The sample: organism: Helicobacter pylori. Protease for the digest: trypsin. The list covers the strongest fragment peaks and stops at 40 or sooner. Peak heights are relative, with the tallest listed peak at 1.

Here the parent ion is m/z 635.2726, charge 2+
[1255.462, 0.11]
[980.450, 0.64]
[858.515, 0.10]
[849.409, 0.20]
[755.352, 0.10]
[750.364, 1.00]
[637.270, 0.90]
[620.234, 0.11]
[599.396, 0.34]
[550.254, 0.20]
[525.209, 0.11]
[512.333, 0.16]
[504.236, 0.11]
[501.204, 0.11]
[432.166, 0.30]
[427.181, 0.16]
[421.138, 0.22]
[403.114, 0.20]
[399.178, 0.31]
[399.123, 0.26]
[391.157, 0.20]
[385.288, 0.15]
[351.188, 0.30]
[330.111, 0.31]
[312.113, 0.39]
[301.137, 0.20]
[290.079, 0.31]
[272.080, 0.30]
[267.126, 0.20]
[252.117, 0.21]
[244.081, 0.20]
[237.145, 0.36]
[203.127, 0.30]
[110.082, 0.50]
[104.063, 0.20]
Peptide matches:
1. EC(cam)MVLSTC(cam)NR - 0.90
Mods: carbamidomethylation on C2 and carbamidomethylation on C8; Elemental formula: C48H84N16O18S3; Error: -0.4 ppm; Matched intensity: 37%; Bonds covered: 4 of 9; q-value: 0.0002; From protein: Glutamyl-tRNA reductase (hemA, P56125); Organism: Helicobacter pylori; Measured neutral mass: 1268.531 Da
Assignments: 750.364 = y6 | 637.270 = y5 | 980.450 = y8 | 290.079 = b2 | 432.166 = y3-NH3 | 403.114 = b3-H2O | 849.409 = y7 | 620.234 = y5-NH3